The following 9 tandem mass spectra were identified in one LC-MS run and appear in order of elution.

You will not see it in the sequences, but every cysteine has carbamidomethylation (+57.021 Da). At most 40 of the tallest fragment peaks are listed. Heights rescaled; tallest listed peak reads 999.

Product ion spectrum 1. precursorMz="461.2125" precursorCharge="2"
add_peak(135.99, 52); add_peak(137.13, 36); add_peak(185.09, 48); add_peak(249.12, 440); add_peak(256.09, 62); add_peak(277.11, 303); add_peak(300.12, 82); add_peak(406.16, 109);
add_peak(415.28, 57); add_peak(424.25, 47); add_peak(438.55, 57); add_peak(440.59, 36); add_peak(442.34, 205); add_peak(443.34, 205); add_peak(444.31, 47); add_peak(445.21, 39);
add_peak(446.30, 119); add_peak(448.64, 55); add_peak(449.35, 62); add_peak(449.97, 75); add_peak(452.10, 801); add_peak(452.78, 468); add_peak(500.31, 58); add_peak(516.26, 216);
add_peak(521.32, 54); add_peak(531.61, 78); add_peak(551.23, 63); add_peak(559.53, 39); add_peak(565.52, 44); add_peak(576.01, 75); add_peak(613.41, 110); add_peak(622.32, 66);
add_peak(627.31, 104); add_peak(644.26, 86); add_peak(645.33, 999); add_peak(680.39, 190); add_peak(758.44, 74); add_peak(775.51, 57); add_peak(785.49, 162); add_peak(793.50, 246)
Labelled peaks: y1 +R[+10.0083] (185.09), y2 +D (300.12), y3 +D (415.28), y4 +T (516.26), y5 +E (645.33), y6 +L (758.44), b2 +YL (277.11), b3 +E (406.16), b5 +TD (622.32), y5-H2O (627.31), a2 (249.12), precursor-H2O²⁺ (452.10)
Likeliest peptide: YLETDDR[+10.0083]
Est. probability: 0.99
Could also be: none

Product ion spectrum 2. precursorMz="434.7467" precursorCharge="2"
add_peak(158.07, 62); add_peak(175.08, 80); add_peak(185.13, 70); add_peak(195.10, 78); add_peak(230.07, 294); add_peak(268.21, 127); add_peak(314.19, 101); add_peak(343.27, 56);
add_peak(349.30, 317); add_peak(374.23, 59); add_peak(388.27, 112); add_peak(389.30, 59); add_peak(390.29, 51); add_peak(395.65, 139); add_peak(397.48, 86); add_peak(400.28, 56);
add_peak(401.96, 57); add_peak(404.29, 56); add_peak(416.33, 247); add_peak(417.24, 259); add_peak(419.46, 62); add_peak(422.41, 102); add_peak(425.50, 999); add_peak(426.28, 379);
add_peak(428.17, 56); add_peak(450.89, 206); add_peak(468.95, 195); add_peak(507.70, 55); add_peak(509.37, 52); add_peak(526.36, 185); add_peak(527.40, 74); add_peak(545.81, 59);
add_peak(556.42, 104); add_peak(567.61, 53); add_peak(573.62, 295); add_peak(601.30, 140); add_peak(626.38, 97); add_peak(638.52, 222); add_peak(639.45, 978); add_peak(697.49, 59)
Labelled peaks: y2 +LK[+8.0142] (268.21), y3 +E (397.48), y4 +E (526.36), y5 +I (639.45), b2 +TQ (230.07), b3 +I (343.27), b5 +EE (601.30), y4-NH3 (509.37), b6-NH3 (697.49), precursor-H2O²⁺ (425.50), y4 iso1 (527.40)
Likeliest peptide: TQIEELK[+8.0142]
Est. probability: 0.95
Could also be: none

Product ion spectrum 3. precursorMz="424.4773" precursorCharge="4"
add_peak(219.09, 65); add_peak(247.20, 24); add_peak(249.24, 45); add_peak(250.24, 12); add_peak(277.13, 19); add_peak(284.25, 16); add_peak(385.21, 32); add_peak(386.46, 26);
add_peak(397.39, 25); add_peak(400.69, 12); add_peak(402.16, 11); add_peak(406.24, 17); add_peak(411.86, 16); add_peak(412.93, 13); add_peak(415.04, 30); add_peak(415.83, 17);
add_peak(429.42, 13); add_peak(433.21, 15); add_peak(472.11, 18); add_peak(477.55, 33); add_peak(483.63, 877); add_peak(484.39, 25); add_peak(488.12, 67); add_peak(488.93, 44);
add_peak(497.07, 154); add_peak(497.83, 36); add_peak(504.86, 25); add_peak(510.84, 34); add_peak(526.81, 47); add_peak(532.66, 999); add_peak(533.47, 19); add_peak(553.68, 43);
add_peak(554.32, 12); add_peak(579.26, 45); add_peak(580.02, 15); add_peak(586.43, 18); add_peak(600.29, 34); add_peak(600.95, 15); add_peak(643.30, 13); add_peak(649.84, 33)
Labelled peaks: y3 +IVR[+10.0083] (397.39), y8²⁺ (510.84), y9²⁺ +H (579.26), y11³⁺ +YQ (483.63), y12³⁺ +F (532.66), b2 +VF (247.20), b9²⁺ (600.29), b10²⁺ +V (649.84), a2 (219.09)
Likeliest peptide: VFYQHNR[+10.0083]DEVIVR[+10.0083]
Est. probability: 0.99
Could also be: none

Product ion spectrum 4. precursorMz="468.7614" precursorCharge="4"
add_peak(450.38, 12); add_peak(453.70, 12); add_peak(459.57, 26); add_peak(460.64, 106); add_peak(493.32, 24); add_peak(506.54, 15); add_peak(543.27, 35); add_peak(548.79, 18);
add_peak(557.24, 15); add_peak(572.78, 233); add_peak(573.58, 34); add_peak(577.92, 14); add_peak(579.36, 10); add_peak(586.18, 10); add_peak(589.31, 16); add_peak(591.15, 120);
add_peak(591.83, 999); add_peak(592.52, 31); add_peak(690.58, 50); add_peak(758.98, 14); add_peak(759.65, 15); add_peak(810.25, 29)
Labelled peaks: y11²⁺ (690.58), y11³⁺ (460.64), y14³⁺ +AQH (572.78), y15³⁺ +G (591.83), b5 (493.32)
Likeliest peptide: VGAQHPQYVVR[+10.0083]PFIDK[+8.0142]
Est. probability: 0.90
Could also be: none

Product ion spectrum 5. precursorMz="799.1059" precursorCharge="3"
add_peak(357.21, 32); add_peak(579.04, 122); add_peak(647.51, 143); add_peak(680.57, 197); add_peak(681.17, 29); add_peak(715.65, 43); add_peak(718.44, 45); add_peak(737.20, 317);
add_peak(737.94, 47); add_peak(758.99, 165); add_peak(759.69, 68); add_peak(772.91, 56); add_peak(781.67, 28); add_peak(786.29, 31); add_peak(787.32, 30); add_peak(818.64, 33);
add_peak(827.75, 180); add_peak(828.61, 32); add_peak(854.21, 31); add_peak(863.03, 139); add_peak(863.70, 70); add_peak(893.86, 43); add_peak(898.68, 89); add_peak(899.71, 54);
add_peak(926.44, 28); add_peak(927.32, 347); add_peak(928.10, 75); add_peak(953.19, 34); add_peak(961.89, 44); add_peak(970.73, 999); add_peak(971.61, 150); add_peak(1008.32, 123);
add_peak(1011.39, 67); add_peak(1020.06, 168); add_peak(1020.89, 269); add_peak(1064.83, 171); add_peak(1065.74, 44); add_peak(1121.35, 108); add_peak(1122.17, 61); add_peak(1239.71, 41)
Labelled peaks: y10²⁺ (579.04), y13²⁺ +TGD (715.65), y14²⁺ +S (758.99), y15²⁺ +H (827.75), y16²⁺ +A (863.03), y17²⁺ +A (898.68), y18²⁺ +G (927.32), y19²⁺ +S (970.73), y19³⁺ (647.51), y20²⁺ +V (1020.06), y20³⁺ (680.57), y22³⁺ +GL (737.20), b4 (357.21), b14 (1239.71), b21²⁺ (1008.32), b22²⁺ +I (1064.83), b23²⁺ +I (1121.35), y15-H2O²⁺ (818.64)
Likeliest peptide: ADGLVSGAAHSTGDTVR[+10.0083]PALQIIK[+8.0142]
Est. probability: 0.99
Could also be: none

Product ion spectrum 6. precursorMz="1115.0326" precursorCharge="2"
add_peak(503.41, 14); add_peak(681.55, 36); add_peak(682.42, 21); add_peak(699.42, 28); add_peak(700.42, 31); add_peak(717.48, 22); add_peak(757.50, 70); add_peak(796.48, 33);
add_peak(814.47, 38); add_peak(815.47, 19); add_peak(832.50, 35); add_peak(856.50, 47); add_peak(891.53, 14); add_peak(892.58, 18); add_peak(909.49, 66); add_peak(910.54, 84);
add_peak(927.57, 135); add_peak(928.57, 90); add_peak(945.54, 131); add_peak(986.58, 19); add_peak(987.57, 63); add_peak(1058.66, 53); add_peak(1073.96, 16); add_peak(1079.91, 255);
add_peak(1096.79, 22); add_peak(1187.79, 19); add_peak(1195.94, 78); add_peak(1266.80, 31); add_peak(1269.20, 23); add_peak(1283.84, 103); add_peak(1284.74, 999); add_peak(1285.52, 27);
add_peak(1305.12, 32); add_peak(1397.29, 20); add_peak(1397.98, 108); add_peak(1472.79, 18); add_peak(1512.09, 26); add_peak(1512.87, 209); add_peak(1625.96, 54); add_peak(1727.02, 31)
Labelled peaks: y6 (757.50), y7 +V (856.50), y8 +M (987.57), y9 +A (1058.66), y11 +PE (1284.74), y12 +I (1397.98), y13 +D (1512.87), y14 +I (1625.96), y15 +T (1727.02), y19²⁺ (1079.91), b5 (503.41), b7 +TI (717.48), b8 +D (832.50), b9 +I (945.54), b14 (1472.79), y11-H2O (1266.80), b7-NH3 (700.42), b8-H2O (814.47), b9-H2O (927.57)
Likeliest peptide: ATDNTTIDIPEAMVNTELDR[+10.0083]
Est. probability: 0.99
Could also be: none

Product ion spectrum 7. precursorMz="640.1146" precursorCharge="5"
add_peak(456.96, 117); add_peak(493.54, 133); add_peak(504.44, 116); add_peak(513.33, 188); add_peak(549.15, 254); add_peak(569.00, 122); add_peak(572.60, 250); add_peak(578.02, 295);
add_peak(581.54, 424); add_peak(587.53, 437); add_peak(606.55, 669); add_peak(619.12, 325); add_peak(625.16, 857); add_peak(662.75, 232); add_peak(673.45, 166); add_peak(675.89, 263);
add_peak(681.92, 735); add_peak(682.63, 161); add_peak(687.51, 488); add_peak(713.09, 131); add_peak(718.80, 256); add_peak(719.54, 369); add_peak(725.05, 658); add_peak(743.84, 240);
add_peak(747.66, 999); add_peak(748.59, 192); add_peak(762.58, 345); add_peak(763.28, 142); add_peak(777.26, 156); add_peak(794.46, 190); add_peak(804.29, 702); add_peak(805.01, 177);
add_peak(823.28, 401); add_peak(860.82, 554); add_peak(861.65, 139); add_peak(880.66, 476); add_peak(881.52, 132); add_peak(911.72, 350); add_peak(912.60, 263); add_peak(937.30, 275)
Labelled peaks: y9²⁺ (493.54), y12²⁺ +DCI (687.51), y13²⁺ +I (743.84), y14²⁺ +T (794.46), y15²⁺ +G (823.28), y15³⁺ (549.15), y16²⁺ +D (880.66), y16³⁺ (587.53), y17²⁺ +L (937.30), y17³⁺ (625.16), y19³⁺ +GL (681.92), y20³⁺ +E (725.05), y21³⁺ +L (762.58), b8²⁺ (456.96), b9²⁺ +L (513.33), b10²⁺ +E (578.02), b11²⁺ +G (606.55), b13²⁺ +LL (719.54), b14²⁺ +D (777.26), b12²⁺ or y18³⁺ (662.75)
Likeliest peptide: STEDR[+10.0083]EALLEGLLDGTIDCIATDHAPHAR[+10.0083]
Est. probability: 0.90
Could also be: none

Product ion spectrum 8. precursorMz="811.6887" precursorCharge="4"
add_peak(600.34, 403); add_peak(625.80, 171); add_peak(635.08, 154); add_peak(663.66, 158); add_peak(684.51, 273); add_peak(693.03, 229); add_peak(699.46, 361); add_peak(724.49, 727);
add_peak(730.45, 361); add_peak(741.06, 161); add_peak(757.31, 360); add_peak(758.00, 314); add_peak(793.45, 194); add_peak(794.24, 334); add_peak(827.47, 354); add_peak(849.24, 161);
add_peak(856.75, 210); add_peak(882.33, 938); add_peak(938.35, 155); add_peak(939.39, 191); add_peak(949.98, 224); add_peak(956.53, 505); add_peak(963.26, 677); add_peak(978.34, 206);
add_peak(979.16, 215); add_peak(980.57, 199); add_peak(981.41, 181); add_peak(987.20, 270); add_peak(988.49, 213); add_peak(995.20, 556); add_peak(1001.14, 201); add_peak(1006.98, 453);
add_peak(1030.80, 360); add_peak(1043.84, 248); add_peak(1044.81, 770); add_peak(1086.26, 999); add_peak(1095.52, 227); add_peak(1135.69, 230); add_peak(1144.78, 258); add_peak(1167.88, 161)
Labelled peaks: y5 (600.34), y6 +V (699.46), y7 +Q (827.47), y8 +E (956.53), y15²⁺ (882.33), y17²⁺ +VL (988.49), b15²⁺ (741.06), b19²⁺ (995.20), b20²⁺ +V (1044.81), b21²⁺ +T (1095.52), b22²⁺ +V (1144.78), b22-H2O²⁺ (1135.69), y16²⁺ or y8-NH3 (939.39)
Likeliest peptide: VPVATGSLTELTVVLEK[+8.0142]QDVTVEQVNEAMK[+8.0142]
Est. probability: 0.90
Could also be: none

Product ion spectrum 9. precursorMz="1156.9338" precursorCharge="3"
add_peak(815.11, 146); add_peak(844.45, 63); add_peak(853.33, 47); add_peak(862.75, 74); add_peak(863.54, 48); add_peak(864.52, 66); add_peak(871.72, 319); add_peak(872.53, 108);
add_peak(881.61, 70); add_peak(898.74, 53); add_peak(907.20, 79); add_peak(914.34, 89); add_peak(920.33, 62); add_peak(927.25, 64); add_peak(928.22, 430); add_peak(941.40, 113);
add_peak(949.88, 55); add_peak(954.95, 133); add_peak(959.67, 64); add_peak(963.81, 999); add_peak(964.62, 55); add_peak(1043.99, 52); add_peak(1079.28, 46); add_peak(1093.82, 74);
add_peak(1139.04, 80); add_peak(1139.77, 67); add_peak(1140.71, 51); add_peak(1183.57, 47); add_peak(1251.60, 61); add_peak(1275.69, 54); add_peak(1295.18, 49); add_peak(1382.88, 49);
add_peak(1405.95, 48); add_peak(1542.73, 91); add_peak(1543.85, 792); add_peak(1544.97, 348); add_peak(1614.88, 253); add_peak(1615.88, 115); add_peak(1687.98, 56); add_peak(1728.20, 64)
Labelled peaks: y12 (1543.85), y13 +A (1614.88), y14²⁺ +I (864.52), b16²⁺ (815.11), b17²⁺ +L (871.72), b18²⁺ +I (928.22), b19²⁺ +A (963.81), b21²⁺ +PY (1093.82), b17-H2O²⁺ (862.75), b19-H2O²⁺ (954.95), y12 iso1 (1544.97), y13 iso1 (1615.88)
Likeliest peptide: SK[+8.0142]LDFLANAPHQGVAALIAPYEYADFDQFLK[+8.0142]
Est. probability: 0.90
Could also be: none

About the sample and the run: The sample is from Staphylococcus aureus subsp. aureus str. Newman. Proteins were cut into peptides with trypsin. Fragmentation: CID. Low-resolution MS/MS; allow 0.5 m/z on fragment masses.